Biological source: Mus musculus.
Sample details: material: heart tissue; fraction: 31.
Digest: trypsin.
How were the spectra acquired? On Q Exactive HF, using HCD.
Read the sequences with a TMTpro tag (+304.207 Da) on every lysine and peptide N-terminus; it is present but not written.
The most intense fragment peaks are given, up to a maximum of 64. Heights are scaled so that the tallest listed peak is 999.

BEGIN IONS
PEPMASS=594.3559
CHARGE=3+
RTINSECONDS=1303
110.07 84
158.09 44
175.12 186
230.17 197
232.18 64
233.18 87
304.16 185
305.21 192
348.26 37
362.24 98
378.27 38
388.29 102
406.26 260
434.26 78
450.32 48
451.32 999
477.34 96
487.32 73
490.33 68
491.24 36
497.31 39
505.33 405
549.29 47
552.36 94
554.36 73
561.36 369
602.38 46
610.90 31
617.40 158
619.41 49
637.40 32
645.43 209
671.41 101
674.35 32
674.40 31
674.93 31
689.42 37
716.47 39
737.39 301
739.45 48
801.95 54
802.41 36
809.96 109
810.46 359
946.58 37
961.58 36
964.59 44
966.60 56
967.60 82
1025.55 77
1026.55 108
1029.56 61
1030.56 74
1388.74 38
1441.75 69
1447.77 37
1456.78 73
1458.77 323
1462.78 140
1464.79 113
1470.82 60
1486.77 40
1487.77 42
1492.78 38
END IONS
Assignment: ELKQLQEER (low, 50%); ELKQIQEER (low, 50%)
Neutral mass: 1780.046 Da
Marked peaks (first sequence):
* 406.26 = a1+
* 305.21 = cleaved tag
* 175.12 = y1+
* 304.16 = y2+
* 434.26 = b1+
* 554.36 = b4++
* 490.33 = b3++
* 739.45 = b7++
* 602.38 = b5-NH3++
* 158.09 = y1-NH3+
* 802.41 = y6+
* 674.35 = y5+
* 674.40 = y8++
* 674.93 = b6++
* 610.90 = b5++